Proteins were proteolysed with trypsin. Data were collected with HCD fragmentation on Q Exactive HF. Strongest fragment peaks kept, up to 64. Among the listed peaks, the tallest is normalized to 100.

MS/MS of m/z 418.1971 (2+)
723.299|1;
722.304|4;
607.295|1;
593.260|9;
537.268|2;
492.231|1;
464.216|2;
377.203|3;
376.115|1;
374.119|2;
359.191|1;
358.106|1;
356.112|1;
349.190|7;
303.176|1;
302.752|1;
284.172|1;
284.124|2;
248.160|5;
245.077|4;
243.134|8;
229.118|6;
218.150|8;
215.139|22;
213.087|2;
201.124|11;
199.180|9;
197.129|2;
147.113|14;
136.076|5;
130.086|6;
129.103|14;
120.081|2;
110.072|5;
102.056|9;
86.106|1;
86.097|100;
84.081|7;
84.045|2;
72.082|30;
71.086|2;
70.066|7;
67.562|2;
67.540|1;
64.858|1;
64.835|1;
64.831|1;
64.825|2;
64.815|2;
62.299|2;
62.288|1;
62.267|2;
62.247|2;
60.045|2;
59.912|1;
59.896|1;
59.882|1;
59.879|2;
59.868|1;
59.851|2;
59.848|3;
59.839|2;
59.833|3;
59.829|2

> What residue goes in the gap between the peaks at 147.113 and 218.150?
The spacing comes out at 71.037. That corresponds to alanine (A), residue mass 71.037.

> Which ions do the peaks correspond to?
{"84.045": "imm. E-H2O", "84.081": "imm. K-NH3", "86.097": "imm. L/I", "102.056": "imm. E", "129.103": "y1-H2O+", "130.086": "y1-NH3+", "147.113": "y1+", "201.124": "y2-NH3+", "215.139": "a2+", "218.150": "y2+", "243.134": "b2+", "245.077": "int ED", "349.190": "y3+", "356.112": "int EED-H2O", "358.106": "int EDM-H2O", "374.119": "int EED", "376.115": "int EDM", "464.216": "y4+", "593.260": "y5+", "722.304": "y6+"}

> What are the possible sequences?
{"LEEDMAK": 0.99}

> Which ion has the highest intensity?
Peak at m/z 86.097, assigned imm. L/I: the immonium ion of leucine or isoleucine.